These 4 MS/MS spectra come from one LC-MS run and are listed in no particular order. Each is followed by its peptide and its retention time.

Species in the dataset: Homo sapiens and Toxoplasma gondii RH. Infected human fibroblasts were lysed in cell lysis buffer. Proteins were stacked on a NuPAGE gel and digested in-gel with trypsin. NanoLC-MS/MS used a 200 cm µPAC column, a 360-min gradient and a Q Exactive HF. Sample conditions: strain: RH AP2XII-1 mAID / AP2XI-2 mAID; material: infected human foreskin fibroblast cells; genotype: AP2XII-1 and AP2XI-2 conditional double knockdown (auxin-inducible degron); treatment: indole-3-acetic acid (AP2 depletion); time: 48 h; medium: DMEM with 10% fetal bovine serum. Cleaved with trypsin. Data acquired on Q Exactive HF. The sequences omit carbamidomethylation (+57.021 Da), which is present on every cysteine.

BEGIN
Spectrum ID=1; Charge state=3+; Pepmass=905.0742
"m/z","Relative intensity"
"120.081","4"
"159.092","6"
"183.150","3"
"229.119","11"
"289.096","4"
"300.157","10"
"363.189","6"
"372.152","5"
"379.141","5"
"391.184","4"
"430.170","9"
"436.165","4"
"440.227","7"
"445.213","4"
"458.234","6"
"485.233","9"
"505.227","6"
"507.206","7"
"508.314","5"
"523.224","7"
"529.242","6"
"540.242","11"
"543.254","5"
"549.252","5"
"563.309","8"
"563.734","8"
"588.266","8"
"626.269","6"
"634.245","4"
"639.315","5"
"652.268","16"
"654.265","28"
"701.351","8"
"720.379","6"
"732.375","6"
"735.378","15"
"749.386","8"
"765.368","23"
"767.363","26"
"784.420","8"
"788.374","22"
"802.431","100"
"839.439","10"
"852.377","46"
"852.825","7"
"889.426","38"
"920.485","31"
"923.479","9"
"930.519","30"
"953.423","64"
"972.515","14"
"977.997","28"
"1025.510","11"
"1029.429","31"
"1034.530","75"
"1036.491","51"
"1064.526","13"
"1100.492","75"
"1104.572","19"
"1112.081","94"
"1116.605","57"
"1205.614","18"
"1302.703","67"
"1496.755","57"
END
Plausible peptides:
- AFCQFIM(ox)DPICTLFTSIM(ox)NDEK - secure, 99%
Fragment ions:
mz,ion
391.184,y3
505.227,y4
652.268,y5
852.377,y7
953.423,y8
1100.492,y9
379.141,b3
507.206,b4
654.265,b5
767.363,b6
1029.429,b8
588.266,y5-CH4SO
634.245,y5-H2O
701.351,y6-CH4SO
889.426,y8-CH4SO
1036.491,y9-CH4SO
436.165,internal FCQ
523.224,internal FIM(ox)D
549.252,internal CQFI
732.375,internal PICTLF
120.081,Imm-F
Retention time: 360.0 min

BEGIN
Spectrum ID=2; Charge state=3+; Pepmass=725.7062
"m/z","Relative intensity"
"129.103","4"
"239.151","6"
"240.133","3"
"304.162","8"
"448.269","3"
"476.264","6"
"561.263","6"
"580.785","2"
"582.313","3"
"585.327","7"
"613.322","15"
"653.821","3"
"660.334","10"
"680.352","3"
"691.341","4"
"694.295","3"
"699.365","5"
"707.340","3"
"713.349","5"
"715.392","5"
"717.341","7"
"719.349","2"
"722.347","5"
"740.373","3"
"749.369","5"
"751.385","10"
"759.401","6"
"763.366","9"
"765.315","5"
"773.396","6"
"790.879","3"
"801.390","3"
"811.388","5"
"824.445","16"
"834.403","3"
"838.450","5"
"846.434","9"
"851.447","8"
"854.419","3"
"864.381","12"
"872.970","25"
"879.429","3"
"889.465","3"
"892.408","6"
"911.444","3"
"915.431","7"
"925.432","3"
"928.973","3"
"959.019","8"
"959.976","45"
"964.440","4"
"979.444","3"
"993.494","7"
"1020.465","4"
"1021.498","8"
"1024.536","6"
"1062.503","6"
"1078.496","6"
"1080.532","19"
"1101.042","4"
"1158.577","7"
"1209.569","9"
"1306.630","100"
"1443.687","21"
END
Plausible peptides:
- QKPGIAHHPESFSVVAADER - secure, 99%
Fragment ions:
mz,ion
304.162,y2
561.263,y5
660.334,y6
759.401,y7
846.434,y8
993.494,y9
1080.532,y10
1209.569,y11
1306.630,y12
653.821,y12++
1443.687,y13
722.347,y13++
790.879,y14++
911.444,y17++
959.976,y18++
713.349,y13-H2O++
239.151,b2-H2O
240.133,b2-NH3
715.392,b7-NH3
476.264,internal PGIAH
613.322,internal PGIAHH
Retention time: 54.3 min

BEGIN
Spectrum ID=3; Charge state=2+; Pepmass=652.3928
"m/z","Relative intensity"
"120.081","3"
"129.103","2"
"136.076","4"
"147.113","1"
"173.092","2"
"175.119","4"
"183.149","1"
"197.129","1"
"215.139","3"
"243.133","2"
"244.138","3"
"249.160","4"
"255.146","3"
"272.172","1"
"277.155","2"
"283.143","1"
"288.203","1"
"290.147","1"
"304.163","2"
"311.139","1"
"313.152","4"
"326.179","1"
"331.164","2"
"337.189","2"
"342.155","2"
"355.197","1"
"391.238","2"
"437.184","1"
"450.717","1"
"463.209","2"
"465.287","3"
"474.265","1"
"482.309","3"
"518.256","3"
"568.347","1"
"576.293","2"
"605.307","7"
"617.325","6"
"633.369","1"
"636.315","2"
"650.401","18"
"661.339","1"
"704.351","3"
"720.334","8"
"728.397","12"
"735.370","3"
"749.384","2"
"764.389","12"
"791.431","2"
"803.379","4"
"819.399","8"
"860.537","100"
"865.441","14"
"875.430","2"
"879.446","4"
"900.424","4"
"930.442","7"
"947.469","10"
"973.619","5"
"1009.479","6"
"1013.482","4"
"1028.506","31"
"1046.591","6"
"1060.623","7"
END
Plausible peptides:
- TAASLPLPAPPIR - secure, 99%
Fragment ions:
mz,ion
175.119,y1
288.203,y2
482.309,y4
650.401,y6
860.537,y8
973.619,y9
173.092,b2
331.164,b4
465.287,y4-NH3
633.369,y6-NH3
313.152,b4-H2O
Retention time: 136.8 min

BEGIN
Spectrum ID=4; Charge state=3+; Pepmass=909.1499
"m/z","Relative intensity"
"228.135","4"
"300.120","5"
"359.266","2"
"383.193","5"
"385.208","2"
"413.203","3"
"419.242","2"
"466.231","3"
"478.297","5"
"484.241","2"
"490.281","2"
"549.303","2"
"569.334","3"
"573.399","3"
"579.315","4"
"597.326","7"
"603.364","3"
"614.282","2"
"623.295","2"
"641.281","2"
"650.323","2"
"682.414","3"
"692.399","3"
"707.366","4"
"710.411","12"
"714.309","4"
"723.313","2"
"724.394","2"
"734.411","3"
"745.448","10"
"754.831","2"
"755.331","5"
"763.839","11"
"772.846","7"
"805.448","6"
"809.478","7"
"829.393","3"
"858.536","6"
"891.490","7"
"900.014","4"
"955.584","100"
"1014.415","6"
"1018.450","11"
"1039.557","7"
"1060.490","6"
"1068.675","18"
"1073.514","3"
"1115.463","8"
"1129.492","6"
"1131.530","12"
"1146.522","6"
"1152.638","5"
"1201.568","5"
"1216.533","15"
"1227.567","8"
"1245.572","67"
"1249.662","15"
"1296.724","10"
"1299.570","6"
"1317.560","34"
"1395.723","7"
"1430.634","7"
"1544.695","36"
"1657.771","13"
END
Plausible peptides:
- VQTTTEERDANPSDILPLGDTILVK - secure, 99%
Fragment ions:
mz,ion
359.266,y3
573.399,y5
745.448,y7
858.536,y8
955.584,y9
478.297,y9++
1068.675,y10
1249.662,y23++
228.135,b2
1060.490,b9
1131.530,b10
1245.572,b11
623.295,b11++
1544.695,b14
772.846,b14++
1657.771,b15
829.393,b15++
413.203,b4-NH3
1227.567,b11-H2O
614.282,b11-H2O++
763.839,b14-H2O++
300.120,internal PSD
383.193,internal PLGD
484.241,internal PLGDT
597.326,internal PLGDTI
Retention time: 211.2 min